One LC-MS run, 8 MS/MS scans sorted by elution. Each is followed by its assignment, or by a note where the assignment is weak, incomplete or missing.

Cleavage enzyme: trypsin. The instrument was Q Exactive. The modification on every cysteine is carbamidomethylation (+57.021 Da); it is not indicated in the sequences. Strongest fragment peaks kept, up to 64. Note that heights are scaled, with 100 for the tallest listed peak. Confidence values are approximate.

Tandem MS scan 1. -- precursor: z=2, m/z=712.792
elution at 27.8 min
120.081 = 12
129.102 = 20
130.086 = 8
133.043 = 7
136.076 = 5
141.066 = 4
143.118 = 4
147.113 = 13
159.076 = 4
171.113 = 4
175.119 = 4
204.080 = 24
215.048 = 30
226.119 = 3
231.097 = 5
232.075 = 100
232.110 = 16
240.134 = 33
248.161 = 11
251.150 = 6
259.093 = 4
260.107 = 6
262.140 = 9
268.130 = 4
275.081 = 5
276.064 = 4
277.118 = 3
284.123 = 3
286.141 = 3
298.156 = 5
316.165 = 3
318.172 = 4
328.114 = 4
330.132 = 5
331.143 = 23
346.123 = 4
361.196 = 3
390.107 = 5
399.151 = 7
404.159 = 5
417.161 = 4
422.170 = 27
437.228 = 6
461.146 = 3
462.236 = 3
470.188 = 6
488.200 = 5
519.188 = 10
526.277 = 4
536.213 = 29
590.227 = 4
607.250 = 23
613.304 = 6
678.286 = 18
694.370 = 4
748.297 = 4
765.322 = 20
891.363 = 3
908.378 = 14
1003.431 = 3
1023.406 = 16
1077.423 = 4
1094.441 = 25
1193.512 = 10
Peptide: ACVADE[+14.0157]SAANCDK (probable)
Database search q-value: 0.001 | Order not shown by the fragments: A1-C2
Peak identities:
232.075 → b2
536.213 → y4
422.170 → y3
1094.441 → y10
204.080 → a2
607.250 → y5
331.143 → b3
765.322 → y7
129.102 → y1-H2O
678.286 → y6
1023.406 → y9
232.110 → int(CV-CO)
908.378 → y8
147.113 → y1
519.188 → y4-NH3
1193.512 → y11
262.140 → y2
130.086 → y1-NH3
133.043 → immonium C(cam)
260.107 → int(CV)
231.097 → int(E[+14.0157]S)
330.132 → int(ADE[+14.0157])
390.107 → int(NCD)
404.159 → y3-H2O
275.081 → int(NC)
259.093 → int(DE[+14.0157])
590.227 → y5-NH3
276.064 → int(CD)
159.076 → int(SA)
141.066 → int(SA-H2O)
171.113 → int(VA)
748.297 → y7-NH3
143.118 → int(VA-CO)
328.114 → int(DE[+14.0157]S-H2O)
1077.423 → y10-NH3
417.161 → int(ADE[+14.0157]S)
346.123 → int(DE[+14.0157]S)
286.141 → int(VAD)
461.146 → int(ANCD)

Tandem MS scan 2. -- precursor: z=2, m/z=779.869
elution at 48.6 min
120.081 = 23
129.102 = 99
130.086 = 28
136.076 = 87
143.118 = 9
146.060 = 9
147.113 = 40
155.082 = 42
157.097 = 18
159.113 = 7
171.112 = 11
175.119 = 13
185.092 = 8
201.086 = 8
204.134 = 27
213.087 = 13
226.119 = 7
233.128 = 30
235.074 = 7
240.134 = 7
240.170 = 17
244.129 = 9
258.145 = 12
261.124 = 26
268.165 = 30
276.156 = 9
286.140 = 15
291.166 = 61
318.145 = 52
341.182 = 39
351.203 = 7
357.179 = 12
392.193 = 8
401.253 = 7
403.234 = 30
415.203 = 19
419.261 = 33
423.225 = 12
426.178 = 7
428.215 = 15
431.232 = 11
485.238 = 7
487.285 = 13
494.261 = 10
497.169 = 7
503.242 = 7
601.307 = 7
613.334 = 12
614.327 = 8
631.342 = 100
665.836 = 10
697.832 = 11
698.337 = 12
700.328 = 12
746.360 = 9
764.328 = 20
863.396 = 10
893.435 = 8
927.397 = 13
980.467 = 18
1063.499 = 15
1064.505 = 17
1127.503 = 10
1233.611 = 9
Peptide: YPGIM[+15.9949]SFDPDKSGK at M+1 (confident)
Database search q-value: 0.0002 | Order not shown by the fragments: P9-D10
Peak identities:
631.342 → y6
129.102 → y1-H2O
136.076 → immonium Y
291.166 → y3
318.145 → b3
155.082 → int(PG)
147.113 → y1
341.182 → int(PDK)
419.261 → y4
233.128 → a2
403.234 → a4
268.165 → int(PGI)
130.086 → y1-NH3
204.134 → y2
261.124 → b2
120.081 → immonium F
415.203 → int(PGIM[+15.9949])
980.467 → y9
1064.505 → y10-CH4SO iso1
1063.499 → y10-CH4SO
428.215 → int(PDKS)
927.397 → b8
213.087 → int(DP)
698.337 → y13^2 iso1
613.334 → y6-H2O
697.832 → y13^2
431.232 → b4
171.112 → int(GI)
1127.503 → y10
665.836 → y13-CH4SO^2
863.396 → b8-CH4SO
1233.611 → y12-CH4SO
143.118 → int(GI-CO)
746.360 → y7
244.129 → int(DK)
185.092 → int(DP-CO)
893.435 → y8
401.253 → y4-H2O
497.169 → int(M[+15.9949]SFD)
235.074 → int(M[+15.9949]S)
485.238 → int(PDKSG)

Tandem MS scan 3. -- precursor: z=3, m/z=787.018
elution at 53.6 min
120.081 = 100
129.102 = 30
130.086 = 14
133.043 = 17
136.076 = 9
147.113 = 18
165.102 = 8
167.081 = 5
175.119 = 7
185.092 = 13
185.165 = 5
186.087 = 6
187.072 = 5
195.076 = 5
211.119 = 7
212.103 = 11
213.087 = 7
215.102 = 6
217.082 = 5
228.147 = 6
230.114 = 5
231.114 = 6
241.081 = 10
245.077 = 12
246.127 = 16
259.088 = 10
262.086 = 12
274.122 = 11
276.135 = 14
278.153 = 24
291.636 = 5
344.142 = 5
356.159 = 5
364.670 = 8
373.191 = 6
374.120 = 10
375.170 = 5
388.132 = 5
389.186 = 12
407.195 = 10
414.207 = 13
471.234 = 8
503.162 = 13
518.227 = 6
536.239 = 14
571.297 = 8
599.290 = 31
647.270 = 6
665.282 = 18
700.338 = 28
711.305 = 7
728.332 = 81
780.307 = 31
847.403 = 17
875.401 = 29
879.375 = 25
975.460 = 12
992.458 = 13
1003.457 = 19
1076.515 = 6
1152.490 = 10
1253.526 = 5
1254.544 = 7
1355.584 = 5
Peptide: ARGEGQEFQTTCLVDEEEMK at M+2 (confident)
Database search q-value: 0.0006 | Order not shown by the fragments: A1-R2, G3-E4
Peak identities:
120.081 → immonium F
728.332 → b7
599.290 → b6
780.307 → y6
129.102 → y1-H2O
875.401 → b8
700.338 → a7
879.375 → y7
278.153 → y2
1003.457 → b9
147.113 → y1
665.282 → y5
847.403 → a8
133.043 → immonium C(cam)
246.127 → int(CL-CO)
536.239 → y4
276.135 → int(FQ)
130.086 → y1-NH3
992.458 → y8
503.162 → int(DEEE)
414.207 → b4
245.077 → int(DE)
389.186 → y3-H2O
975.460 → a9
262.086 → int(TC)
274.122 → int(CL)
212.103 → int(QT-H2O)
374.120 → int(DEE)
407.195 → y3
1152.490 → y9
471.234 → b5
364.670 → b7^2
571.297 → a6
711.305 → b7-NH3
211.119 → b2-NH3
228.147 → b2
373.191 → int(CLV)
647.270 → y5-H2O
518.227 → y4-H2O
215.102 → int(VD)
186.087 → int(GQ)
356.159 → b7-NH3^2
375.170 → int(TCL)
388.132 → int(EEE)
217.082 → int(DE-CO)
291.636 → b6-NH3^2
187.072 → int(GE)
230.114 → int(QT)

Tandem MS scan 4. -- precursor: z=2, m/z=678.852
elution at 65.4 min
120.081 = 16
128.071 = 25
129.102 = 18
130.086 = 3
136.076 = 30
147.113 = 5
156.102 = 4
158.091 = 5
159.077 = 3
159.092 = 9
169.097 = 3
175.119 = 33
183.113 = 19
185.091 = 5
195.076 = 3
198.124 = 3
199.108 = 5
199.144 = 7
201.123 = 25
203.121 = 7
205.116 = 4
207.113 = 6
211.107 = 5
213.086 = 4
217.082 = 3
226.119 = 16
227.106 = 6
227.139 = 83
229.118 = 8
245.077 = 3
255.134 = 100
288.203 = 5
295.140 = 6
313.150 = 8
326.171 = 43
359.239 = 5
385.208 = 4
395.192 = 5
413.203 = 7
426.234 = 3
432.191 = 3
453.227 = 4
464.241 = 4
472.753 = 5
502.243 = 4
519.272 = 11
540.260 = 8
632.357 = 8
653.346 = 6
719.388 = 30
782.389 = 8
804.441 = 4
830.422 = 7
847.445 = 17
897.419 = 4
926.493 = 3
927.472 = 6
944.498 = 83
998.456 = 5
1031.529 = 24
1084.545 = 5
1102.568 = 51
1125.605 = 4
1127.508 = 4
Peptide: [+26.0157]-VEASPQSLCALR (likely)
Peak identities:
255.134 → b2
227.139 → a2
944.498 → y8
1102.568 → y10
326.171 → b3
175.119 → y1
719.388 → y6
201.123 → int(SL)
1031.529 → y9
183.113 → int(SL-H2O)
847.445 → y7
226.119 → int(PQ)
519.272 → y4
313.150 → int(SPQ)
632.357 → y5
830.422 → y7-NH3
413.203 → b4
927.472 → y8-NH3
295.140 → int(SPQ-H2O)
359.239 → y3
395.192 → b4-H2O
185.091 → int(SP)
998.456 → b9
288.203 → y2
158.091 → y1-NH3
472.753 → y8^2
502.243 → y4-NH3
385.208 → a4
464.241 → y8-NH3^2
198.124 → int(PQ-CO)
432.191 → int(SLCA)
926.493 → y8-H2O
426.234 → int(PQSL)
159.077 → int(AS)

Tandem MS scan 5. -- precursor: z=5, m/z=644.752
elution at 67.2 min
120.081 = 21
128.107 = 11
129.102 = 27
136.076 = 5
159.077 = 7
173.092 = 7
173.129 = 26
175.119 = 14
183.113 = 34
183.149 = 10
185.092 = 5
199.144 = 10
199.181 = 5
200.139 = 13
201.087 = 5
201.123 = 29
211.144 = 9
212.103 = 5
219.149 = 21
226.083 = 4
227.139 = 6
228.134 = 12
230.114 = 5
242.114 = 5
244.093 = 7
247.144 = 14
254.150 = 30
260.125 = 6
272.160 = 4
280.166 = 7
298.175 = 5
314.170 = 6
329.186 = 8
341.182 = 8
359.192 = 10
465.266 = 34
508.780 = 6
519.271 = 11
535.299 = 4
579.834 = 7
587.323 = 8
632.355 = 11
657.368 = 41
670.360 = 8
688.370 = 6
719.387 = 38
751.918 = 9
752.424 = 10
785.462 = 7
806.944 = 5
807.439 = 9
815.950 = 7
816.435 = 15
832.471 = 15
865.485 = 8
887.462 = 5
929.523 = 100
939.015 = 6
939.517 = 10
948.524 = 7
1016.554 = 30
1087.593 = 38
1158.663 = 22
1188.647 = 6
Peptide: KPM[+15.9949]TITQAENIVFVQTDKPIYKPGQTVR at M+1 (probable)
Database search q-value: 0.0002 | Order not shown by the fragments: K1-I5, E9-V12, T16-K18, P19-I20, P23-V27
Peak identities:
657.368 → y6
1158.663 → y10
120.081 → immonium F
816.435 → b7
175.119 → y1
939.517 → y16^2 iso1
752.424 → y13^2 iso1
751.918 → y13^2
807.439 → y14-NH3^2
670.360 → b6-H2O
329.186 → y6^2
341.182 → int(DKP)
587.323 → b5
865.485 → y15^2
948.524 → y8
579.834 → y10^2
815.950 → y14^2
785.462 → y7
939.015 → y16^2
688.370 → b6
806.944 → y14-H2O^2
136.076 → immonium Y
887.462 → b8

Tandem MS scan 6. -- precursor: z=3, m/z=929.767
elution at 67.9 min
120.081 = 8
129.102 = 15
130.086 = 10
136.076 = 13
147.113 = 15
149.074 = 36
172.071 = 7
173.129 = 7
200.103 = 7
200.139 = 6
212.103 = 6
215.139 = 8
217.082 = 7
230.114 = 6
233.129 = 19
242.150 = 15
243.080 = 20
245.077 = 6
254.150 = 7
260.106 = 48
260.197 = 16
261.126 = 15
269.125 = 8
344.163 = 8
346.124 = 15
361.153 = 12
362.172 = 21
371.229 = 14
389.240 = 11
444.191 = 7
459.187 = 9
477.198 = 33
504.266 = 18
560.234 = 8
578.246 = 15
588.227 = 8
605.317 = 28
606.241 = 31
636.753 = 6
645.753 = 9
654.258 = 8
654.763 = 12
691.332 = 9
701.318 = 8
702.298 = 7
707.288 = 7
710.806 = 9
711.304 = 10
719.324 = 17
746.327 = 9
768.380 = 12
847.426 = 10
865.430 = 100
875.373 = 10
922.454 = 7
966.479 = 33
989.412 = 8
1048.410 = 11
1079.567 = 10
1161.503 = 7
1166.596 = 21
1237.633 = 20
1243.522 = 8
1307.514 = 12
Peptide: MQTTFHENM[+15.9949]GNLQASLTPYTDELK at M+2 (confident)
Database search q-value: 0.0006 | Order not shown by the fragments: M1-Q2, T4-H6, M9-N11
Peak identities:
865.430 → y7
260.106 → b2
966.479 → y8
477.198 → int(PYTD)
606.241 → int(PYTDE)
605.317 → y5
362.172 → int(TPY)
1166.596 → y10
243.080 → b2-NH3
1237.633 → y11
233.129 → int(PY-CO)
504.266 → y4
719.324 → int(PYTDEL)
260.197 → y2
147.113 → y1
261.126 → int(PY)
129.102 → y1-H2O
346.124 → int(TDE)
242.150 → int(LQ)
371.229 → y3-H2O
136.076 → immonium Y
361.153 → b3
1307.514 → b11
768.380 → y6
654.763 → b11^2 iso1
389.240 → y3
711.304 → b12^2 iso1
847.426 → y7-H2O
875.373 → b7
130.086 → y1-NH3
1079.567 → y9
645.753 → b11-NH3^2
746.327 → b6
710.806 → b12^2
654.258 → b11^2
1243.522 → b11-CH4SO
989.412 → b8
344.163 → int(TPY-H2O)
215.139 → int(LT)
120.081 → immonium F
200.103 → int(QA)
702.298 → b12-NH3^2
217.082 → int(TD)
172.071 → int(GN)
444.191 → b4-H2O
245.077 → int(DE)
230.114 → int(QT)
212.103 → int(QT-H2O)

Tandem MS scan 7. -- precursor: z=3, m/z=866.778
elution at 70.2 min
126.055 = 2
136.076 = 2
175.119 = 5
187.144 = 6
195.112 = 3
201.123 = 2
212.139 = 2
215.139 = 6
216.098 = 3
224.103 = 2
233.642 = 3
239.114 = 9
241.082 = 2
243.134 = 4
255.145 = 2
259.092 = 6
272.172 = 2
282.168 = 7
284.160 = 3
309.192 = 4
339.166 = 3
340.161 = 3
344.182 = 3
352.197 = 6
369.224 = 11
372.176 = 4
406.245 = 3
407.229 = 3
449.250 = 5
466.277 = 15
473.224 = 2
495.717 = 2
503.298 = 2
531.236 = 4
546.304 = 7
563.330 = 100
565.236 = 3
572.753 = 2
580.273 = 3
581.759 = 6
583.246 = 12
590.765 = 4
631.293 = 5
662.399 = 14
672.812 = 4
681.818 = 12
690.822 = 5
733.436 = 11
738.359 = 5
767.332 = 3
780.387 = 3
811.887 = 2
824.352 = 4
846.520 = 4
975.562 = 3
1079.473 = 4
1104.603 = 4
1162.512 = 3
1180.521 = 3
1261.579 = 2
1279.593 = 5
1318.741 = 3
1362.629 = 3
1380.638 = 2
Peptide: THTAGDPSGPSATVTIEELAVPPPPR at M+1 (confident)
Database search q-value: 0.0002 | Order not shown by the fragments: T1-H2, A4-D6, P7-S8, P10-A12
Peak identities:
563.330 → y5
466.277 → y4
662.399 → y6
681.818 → b15-H2O^2
583.246 → b6
733.436 → y7
369.224 → y3
239.114 → b2
282.168 → y5^2
546.304 → y5-NH3
215.139 → int(TI)
352.197 → y3-NH3
581.759 → b13-H2O^2
259.092 → int(EE)
187.144 → int(TI-CO)
690.822 → b15^2
631.293 → b14-H2O^2
738.359 → b16-H2O^2
175.119 → y1
449.250 → y4-NH3
1279.593 → b14
372.176 → int(IEE)
824.352 → b9
243.134 → int(IE)
531.236 → b12-H2O^2
590.765 → b13^2
1104.603 → y10
846.520 → y8
1079.473 → b12
565.236 → b6-H2O
1362.629 → b15-H2O
1162.512 → b13-H2O
344.182 → int(TIE)
767.332 → b8
340.161 → b3
233.642 → y4^2
195.112 → int(PP)
975.562 → y9
339.166 → int(PSGP)
1318.741 → y12
1180.521 → b13
811.887 → b17^2
272.172 → y2
1261.579 → b14-H2O
1380.638 → b15
241.082 → int(EE-H2O)
473.224 → int(TIEE)
255.145 → y2-NH3
495.717 → b11-H2O^2
201.123 → int(TV)

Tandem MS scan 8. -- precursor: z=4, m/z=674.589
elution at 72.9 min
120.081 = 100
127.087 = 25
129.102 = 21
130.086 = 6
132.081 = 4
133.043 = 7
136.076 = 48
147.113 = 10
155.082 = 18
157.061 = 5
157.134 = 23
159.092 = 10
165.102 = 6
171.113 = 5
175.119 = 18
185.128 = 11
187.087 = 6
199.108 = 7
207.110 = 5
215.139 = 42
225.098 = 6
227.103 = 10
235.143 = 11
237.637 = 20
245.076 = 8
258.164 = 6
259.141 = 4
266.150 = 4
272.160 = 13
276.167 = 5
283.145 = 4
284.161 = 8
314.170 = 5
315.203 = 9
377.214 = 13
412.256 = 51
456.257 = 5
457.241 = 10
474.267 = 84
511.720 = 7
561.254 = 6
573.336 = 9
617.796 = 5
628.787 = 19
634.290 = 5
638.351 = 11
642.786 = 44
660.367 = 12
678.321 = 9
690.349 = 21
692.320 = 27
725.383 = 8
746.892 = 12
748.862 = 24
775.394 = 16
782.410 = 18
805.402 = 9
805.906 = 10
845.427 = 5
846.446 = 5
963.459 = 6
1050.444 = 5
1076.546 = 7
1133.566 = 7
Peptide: YVSHFETEGPHVLLYFDSVPTTR at M+1 (confident)
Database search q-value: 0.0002 | Order not shown by the fragments: Y1-G9, P10-H11, Y15-F16
Peak identities:
120.081 → immonium F
474.267 → y4
136.076 → immonium Y
642.786 → b11^2
692.320 → b12^2
127.087 → int(GP-CO)
748.862 → b13^2
237.637 → y4^2
155.082 → int(GP)
175.119 → y1
775.394 → y7
377.214 → y3
660.367 → y6
235.143 → a2
805.906 → b14^2 iso1
457.241 → y4-NH3
805.402 → b14^2
573.336 → y5
284.161 → int(SVP)
199.108 → int(PT)
225.098 → int(SH)
1050.444 → b9
171.113 → int(PT-CO)
456.257 → y4-H2O
276.167 → y2
266.150 → int(SVP-H2O)
259.141 → y2-NH3